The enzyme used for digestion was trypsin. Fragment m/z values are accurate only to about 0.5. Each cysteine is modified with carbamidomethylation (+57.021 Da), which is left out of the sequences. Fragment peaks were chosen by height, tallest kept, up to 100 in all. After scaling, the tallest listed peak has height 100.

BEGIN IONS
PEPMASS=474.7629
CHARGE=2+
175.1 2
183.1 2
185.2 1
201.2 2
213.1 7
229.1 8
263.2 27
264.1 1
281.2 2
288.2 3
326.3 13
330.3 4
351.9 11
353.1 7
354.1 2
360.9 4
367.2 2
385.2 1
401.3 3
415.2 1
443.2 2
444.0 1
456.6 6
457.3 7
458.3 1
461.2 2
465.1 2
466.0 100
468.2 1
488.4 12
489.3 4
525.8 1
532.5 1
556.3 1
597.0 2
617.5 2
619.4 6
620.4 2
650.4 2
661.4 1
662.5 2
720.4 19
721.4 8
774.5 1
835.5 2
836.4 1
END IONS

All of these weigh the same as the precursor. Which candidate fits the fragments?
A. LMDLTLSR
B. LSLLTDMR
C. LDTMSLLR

LDTMSLLR, candidate C.

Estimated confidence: confident
Fragment annotation:
| m/z | ion |
|---|---|
| 201.2 | a2 |
| 229.1 | b2 |
| 288.2 | y2 |
| 330.3 | b3 |
| 351.9 | y6-H2O(2+) |
| 360.9 | y6(2+) |
| 401.3 | y3 |
| 443.2 | b4-H2O |
| 461.2 | b4 |
| 466.0 | precursor-H2O(2+) |
| 488.4 | y4 |
| 489.3 | y4+i |
| 619.4 | y5 |
| 620.4 | y5+i |
| 720.4 | y6 |
| 721.4 | y6+i |